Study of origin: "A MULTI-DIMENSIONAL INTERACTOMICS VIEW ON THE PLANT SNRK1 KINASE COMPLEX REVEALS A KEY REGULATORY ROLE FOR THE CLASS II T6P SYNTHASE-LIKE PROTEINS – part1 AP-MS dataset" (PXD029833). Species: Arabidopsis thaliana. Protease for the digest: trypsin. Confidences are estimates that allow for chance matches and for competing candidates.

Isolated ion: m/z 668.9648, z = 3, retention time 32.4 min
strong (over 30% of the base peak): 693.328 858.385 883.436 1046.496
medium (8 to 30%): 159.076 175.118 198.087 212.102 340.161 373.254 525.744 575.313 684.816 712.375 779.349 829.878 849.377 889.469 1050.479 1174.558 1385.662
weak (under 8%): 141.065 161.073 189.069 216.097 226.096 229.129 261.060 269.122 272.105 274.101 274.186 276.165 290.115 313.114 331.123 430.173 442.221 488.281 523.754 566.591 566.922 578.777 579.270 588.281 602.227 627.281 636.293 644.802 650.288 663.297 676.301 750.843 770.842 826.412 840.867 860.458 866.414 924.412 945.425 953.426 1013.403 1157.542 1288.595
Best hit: TGMGTGDPNQYGNHSDVVR - 99%
Monoisotopic mass: 2003.8756 Da | Explained intensity: 82% | Neutral mass: 2003.873 Da | Order taken from the database: T1-G2
Matched peaks: y1 +R (175.12); y2 +V (274.19); y3 +V (373.25); y4 +D (488.28); y5 +S (575.31); y6 +H (712.38); y7 +N (826.41); y8 +G (883.44); y8++ (442.22); y9 +Y (1046.50); y9++ (523.75); y10 +Q (1174.56); y11 +N (1288.60); y11++ (644.80); y12 +P (1385.66); y12++ (693.33); y13++ +D (750.84); y14++ +G (779.35); y15++ +T (829.88); y16++ +G (858.39); b2 +TG (159.08); b3 +M (290.12); y8-NH3 (866.41); y10-H2O++ (578.78); y10-NH3++ (579.27); y11-NH3++ (636.29); y12-NH3++ (684.82); y14-NH3++ (770.84); y16-H2O++ (849.38); b2-H2O (141.07); b3-H2O (272.11); b5-H2O (430.17); b7-H2O (602.23); int GM-CO (161.07); int GM (189.07); int GTG-H2O (198.09); int PN (212.10); int GTG (216.10); int TGD (274.10); int GTGD (331.12); int PNQ (340.16)